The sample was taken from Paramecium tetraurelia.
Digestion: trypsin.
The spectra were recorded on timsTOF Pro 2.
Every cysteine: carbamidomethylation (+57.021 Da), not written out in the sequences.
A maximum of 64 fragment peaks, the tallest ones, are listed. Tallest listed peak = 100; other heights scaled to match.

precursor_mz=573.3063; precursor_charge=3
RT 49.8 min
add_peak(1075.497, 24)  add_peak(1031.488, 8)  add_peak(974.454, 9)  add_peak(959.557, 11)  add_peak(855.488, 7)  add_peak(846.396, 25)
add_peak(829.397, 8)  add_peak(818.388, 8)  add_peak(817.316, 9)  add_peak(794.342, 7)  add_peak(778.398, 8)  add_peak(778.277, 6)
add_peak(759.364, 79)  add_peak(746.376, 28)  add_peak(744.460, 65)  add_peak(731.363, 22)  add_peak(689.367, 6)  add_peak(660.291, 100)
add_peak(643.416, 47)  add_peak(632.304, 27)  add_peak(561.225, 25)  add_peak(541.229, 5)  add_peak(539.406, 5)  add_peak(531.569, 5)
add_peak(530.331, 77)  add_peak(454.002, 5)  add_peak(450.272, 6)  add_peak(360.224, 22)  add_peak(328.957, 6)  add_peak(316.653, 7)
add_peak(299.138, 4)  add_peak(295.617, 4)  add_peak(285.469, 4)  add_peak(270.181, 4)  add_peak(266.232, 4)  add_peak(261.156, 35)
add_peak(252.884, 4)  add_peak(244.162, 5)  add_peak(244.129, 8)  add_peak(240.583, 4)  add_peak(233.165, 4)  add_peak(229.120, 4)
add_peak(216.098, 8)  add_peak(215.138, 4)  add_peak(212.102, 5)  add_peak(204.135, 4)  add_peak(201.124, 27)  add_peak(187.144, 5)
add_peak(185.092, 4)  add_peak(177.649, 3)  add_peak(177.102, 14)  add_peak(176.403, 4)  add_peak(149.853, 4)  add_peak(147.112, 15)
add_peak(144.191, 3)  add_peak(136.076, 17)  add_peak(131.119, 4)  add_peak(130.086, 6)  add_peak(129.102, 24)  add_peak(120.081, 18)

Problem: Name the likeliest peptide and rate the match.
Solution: SSDRDVVSQTIGLVNK [0.99]

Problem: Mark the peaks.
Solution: 147.112 -> y1 +K, 261.156 -> y2 +N, 360.224 -> y3 +V, 530.331 -> y5 +GL, 643.416 -> y6 +I, 744.460 -> y7 +T, 959.557 -> y9 +SQ, 561.225 -> b5, 660.291 -> b6 +V, 759.364 -> b7 +V, 846.396 -> b8 +S, 974.454 -> b9 +Q, 1075.497 -> b10 +T, 129.102 -> y1-H2O, 130.086 -> y1-NH3, 244.129 -> y2-NH3, 855.488 -> y8-NH3, 632.304 -> a6, 187.144 -> int(TI-CO), 215.138 -> int(TI), 216.098 -> int(SQ), 270.181 -> int(GLV)

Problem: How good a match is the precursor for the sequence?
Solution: The expected m/z is 573.3075, making the error -2.1 ppm.

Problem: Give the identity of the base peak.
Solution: What appears at m/z 660.291 is b6, namely the first 6 residues (SSDRDV), charge 1+.

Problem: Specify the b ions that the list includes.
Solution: b5, b6, b7, b8, b9 and b10.

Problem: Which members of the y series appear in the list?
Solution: y1, y2, y3, y5, y6, y7 and y9.